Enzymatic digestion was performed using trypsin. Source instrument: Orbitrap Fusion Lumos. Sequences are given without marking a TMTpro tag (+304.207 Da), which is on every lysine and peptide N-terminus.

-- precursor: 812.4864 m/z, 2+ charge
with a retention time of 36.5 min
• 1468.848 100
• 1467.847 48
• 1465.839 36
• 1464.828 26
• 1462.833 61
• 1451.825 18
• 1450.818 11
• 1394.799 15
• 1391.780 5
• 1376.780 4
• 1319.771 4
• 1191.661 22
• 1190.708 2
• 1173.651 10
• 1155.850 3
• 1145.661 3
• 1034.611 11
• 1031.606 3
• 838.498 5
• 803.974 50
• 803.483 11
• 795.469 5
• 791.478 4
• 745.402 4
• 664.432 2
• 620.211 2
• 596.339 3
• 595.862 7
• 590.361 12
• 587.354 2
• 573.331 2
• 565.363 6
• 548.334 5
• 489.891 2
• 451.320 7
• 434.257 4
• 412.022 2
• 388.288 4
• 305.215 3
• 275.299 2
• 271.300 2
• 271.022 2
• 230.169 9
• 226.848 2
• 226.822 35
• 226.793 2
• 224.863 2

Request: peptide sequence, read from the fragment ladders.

The precursor, m/z 812.4864 with charge state 2+, has neutral mass 1622.958 Da.

y-ion ladder, read starting at the C-terminus, from H2O plus a proton (19.018):
y1 451.320: +432.302 = K(+304.21)
y2 565.363: +114.043 = N
y3 664.432: +99.069 = V
y5 838.498: +174.066 = a gap that fits A + C, or S + S (order open)
y7 1034.611: +196.113 = a gap that fits P + V (order open)
y8 1190.708: +156.097 = R
End of the y ladder to MH+: 433.26 = E with the terminal +304.21

b ions in order from the N-terminus, measured from a proton (1.007):
b1 434.257: +433.250 = E with the terminal +304.21
b2 590.361: +156.104 = R
b(n) 1173.651: +583.290 = a stretch that the mass alone does not identify
From the last b ion up to MH+ less water: 432.30 = K(+304.21)

Together the steps give ER<196.113><174.066>VNK, with each open stretch written as its mass.

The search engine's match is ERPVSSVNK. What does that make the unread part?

196.113 = PV (calculated 196.121)
174.066 = SS (calculated 174.064)
Whole peptide: calculated 1622.960 Da, measured 1622.958.

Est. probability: 0.99
Annotated peaks:
| m/z | ion |
|---|---|
| 451.320 | y1+ |
| 565.363 | y2+ |
| 664.432 | y3+ |
| 838.498 | y5+ |
| 1034.611 | y7+ |
| 1190.708 | y8+ |
| 595.862 | y8++ |
| 434.257 | b1+ |
| 590.361 | b2+ |
| 1173.651 | b8+ |
| 548.334 | y2-NH3+ |
| 587.354 | y8-NH3++ |
| 573.331 | b2-NH3+ |
| 1145.661 | a8+ |
| 803.483 | parent-H2O++ |
| 803.974 | parent-NH3++ |
| 305.215 | cleaved tag |